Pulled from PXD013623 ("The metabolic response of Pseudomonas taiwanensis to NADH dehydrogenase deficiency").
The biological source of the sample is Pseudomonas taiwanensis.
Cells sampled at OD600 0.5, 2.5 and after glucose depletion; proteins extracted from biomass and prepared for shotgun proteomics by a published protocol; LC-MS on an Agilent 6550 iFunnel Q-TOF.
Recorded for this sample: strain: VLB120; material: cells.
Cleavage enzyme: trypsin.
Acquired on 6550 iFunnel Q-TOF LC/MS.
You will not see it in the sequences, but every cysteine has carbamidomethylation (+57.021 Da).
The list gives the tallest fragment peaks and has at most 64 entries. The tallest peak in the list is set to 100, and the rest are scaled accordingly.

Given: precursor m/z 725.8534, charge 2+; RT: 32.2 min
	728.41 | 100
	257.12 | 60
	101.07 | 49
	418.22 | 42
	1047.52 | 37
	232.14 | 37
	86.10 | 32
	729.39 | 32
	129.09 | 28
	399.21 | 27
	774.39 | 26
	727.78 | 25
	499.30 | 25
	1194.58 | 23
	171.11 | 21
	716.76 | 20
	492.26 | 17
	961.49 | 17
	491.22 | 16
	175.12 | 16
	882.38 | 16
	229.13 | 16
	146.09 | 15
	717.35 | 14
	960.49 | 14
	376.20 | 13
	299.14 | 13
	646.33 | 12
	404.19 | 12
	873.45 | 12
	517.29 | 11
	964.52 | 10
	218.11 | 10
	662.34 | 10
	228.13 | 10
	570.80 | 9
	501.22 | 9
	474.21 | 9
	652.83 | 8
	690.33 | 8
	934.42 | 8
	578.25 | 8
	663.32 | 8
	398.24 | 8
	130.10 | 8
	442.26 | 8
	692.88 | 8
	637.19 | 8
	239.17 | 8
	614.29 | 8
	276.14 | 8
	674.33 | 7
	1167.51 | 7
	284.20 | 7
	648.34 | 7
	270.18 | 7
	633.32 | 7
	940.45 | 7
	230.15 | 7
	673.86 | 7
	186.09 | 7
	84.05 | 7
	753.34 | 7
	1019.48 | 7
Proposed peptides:
1) AGQFSSVQEVWGR	confident
Modified residues: none
Theoretical neutral mass: 1449.7001 Da
Bonds covered: 11 of 12
Measured neutral mass: 1449.692 Da
Residues whose order the peaks leave open: G2-Q3
Ion assignments: 175.12 is y1, 232.14 is y2, 418.22 is y3, 517.29 is y4, 646.33 is y5, 774.39 is y6, 873.45 is y7, 960.49 is y8, 1047.52 is y9, 1194.58 is y10, 690.33 is y12(2+), 257.12 is b3, 404.19 is b4, 491.22 is b5, 578.25 is b6, 934.42 is b9, 474.21 is b5-17, 101.07 is a2, 229.13 is a3, 376.20 is a4, 717.35 is precursor-17(2+), 186.09 is int GQ, 228.13 is int VQ, 84.05 is immonium E-18